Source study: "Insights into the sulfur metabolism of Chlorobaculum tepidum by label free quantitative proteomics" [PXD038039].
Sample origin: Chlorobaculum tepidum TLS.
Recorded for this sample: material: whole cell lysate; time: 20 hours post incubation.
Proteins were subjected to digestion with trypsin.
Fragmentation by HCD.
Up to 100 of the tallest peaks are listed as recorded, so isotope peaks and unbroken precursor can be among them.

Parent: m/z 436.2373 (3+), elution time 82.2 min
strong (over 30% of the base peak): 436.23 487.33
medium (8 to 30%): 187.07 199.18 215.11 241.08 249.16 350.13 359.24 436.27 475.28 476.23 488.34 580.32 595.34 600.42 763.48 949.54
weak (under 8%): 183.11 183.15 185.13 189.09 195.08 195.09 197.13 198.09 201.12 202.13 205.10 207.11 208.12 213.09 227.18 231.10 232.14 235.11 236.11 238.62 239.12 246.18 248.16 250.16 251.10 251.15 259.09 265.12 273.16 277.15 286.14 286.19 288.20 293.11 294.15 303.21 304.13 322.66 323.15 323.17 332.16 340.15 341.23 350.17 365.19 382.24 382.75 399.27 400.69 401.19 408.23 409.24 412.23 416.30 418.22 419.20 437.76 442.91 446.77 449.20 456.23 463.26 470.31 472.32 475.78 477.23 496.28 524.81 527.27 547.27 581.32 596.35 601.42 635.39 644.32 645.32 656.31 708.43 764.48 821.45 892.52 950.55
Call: EEVGEYIAIRK (near certain)
Modifications: none
Theoretical neutral mass: 1305.6929 Da
Mass error: -2.1 ppm
Explained intensity: 33%
Bond coverage: 8 of 10
Source protein: Protein TolB homolog (CT0636, Q8KEQ0)
Species: Chlorobaculum tepidum
Observed mass: 1305.690 Da
Cleavage: one end was not made by the enzyme
Residues the ladder does not order: R10-K11
Peak labels: a2 (231.10), b2-H2O (241.08), b2 (259.09), int EVG (286.14), y2-NH3 (286.19), y2 (303.21), b3-H2O (340.15), int AIR (341.23), int GEY (350.13), y6++ (382.24), y6++ isotope (382.75), y3-NH3 (399.27), y3 (416.30), y7++ (446.77), int VGEY (449.20), y4-NH3 (470.31), y8++ (475.28), y8++ isotope (475.78), int EYIA (477.23), y4 (487.33), y4 isotope (488.34), y9++ (524.81), y5 (600.42), y5 isotope (601.42), y6 (763.48), y6 isotope (764.48), y7 (892.52), y8 (949.54), y8 isotope (950.55)